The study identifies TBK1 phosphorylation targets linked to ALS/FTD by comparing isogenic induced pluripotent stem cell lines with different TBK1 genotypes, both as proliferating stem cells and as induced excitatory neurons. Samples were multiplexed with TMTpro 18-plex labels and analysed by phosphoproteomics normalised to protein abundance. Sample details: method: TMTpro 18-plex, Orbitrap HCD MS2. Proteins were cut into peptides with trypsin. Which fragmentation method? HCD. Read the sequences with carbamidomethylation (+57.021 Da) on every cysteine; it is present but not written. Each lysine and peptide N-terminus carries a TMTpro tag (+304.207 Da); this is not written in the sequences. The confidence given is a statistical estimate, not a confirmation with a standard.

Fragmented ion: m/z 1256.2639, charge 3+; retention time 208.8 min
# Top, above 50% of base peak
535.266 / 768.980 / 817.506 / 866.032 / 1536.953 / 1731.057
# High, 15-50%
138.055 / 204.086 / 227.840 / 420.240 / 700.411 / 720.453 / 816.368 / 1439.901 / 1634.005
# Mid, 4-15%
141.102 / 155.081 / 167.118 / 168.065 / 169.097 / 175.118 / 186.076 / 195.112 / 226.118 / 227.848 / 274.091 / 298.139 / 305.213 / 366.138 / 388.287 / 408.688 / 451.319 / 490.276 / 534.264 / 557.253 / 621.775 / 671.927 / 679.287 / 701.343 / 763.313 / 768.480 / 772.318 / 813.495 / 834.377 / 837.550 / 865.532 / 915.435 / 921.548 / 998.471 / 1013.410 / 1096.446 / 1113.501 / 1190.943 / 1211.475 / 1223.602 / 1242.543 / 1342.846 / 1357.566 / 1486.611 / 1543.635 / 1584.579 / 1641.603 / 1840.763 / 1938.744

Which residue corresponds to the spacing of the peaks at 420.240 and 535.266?
Subtraction gives 115.026, which matches the residue mass of aspartate (D) (115.027).

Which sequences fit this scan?
DDPS[+79.9663]DVT[+79.9663]DEDEGPAEPPPPPKLPLPAFR (very high, 99%)

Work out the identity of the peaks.
175.118  y1
490.276  y4
700.411  y6
813.495  y7
1342.846  y9
671.927  y9^2
1439.901  y10
720.453  y10^2
1536.953  y11
768.980  y11^2
1634.005  y12
817.506  y12^2
1731.057  y13
866.032  y13^2
420.240  b1
535.266  b2
1013.410  b6
921.548  y14-H2O^2
701.343  b4-H3PO4
816.368  b5-H3PO4
915.435  b6-H3PO4
1096.446  b7-H3PO4
1211.475  b8-H3PO4
1584.579  b11-H3PO4
1641.603  b12-H3PO4
1938.744  b15-H3PO4
1223.602  p-H3PO4^3
141.102  PA-CO internal
155.081  GP internal
167.118  PP-CO internal
169.097  PA internal
195.112  PP internal
226.118  GPA internal
298.139  PAE internal
837.550  PPPKL internal
305.213  whole tag

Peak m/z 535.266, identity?
The m/z 535.266 peak is b2, meaning the first 2 residues (DD), charge 1+.

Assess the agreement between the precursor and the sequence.
Using the theoretical m/z of 1256.2644, one obtains an error of -0.4 ppm.

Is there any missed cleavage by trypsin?
1 missed, following K21.